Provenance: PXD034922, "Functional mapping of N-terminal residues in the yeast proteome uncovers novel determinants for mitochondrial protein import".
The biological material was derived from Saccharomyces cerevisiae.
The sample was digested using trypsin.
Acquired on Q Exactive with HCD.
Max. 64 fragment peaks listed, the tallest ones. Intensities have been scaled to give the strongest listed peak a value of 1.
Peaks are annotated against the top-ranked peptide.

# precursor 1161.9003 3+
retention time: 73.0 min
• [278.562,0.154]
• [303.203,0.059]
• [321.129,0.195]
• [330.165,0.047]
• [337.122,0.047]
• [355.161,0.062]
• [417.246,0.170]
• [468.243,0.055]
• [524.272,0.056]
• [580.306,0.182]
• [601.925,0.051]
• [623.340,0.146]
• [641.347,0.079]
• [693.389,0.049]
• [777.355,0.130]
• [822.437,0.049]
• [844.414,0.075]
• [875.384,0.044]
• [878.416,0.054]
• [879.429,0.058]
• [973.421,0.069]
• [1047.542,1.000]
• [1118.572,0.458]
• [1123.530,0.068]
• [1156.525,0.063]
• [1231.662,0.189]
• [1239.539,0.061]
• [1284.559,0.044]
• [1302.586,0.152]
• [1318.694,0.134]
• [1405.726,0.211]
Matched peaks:
mz,ion
303.203,y3 +VGK
417.246,y4 +N
580.306,y5 +Y
693.389,y6 +I
822.437,y7 +E
1047.542,y9 +PQ
524.272,y9(2+)
1118.572,y10 +A
1231.662,y11 +L
1318.694,y12 +S
1405.726,y13 +S
330.165,b3 +VET
641.347,b6 +PTI
1302.586,b12
623.340,b6-H2O
1156.525,b11-H2O
1284.559,b12-H2O
355.161,int. PQE
468.243,int. PQEI
Peptide: VETPTISMEDAQPLYMSNASSLAPQEIYNVGK [90%]
Modified residues: none; Formula: C151H239N37O53S2; Theoretical neutral mass: 3482.6585 Da; Precursor mass error: +5.9 ppm; Explained intensity: 76%; Backbone bonds with an ion: 13 of 31; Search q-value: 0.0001; Source protein: U3 small nucleolar RNA-associated protein MPP10 (MPP10, P47083); Location: 469-500; Organism: Saccharomyces cerevisiae